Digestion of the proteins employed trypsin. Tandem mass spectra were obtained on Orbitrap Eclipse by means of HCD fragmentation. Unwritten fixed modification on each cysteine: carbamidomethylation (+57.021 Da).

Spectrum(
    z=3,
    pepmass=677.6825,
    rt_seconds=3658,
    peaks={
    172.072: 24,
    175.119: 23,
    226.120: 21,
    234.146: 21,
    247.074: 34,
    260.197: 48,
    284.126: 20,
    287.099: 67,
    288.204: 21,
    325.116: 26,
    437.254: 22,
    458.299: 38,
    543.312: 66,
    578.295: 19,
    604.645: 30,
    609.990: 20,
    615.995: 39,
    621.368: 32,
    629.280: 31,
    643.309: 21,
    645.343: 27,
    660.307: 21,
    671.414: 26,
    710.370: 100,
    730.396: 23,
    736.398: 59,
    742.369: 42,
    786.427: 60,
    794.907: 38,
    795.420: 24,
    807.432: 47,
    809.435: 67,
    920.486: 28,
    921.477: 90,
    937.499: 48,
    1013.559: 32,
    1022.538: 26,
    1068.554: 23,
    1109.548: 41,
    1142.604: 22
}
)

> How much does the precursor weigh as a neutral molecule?
2030.026 Da, the result of (m/z minus 1.00728) times 3.

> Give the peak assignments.
y2 at 260.197, int(PGE) at 284.126, y5 at 543.312, b6 at 643.309, y11(2+) at 645.343, y6 at 671.414, y13(2+) at 730.396, b7 at 742.369, y7 at 786.427, y14(2+) at 794.907, y9 at 1013.559, y10 at 1142.604

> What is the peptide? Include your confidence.
ADKQEAVFENLDKPGEIK (99%)
Likely also present: GNDMQVGTYIEK [z=2] - b2 at 172.072, b3 at 287.099, y6 at 710.370, y7 at 809.435, y8 at 937.499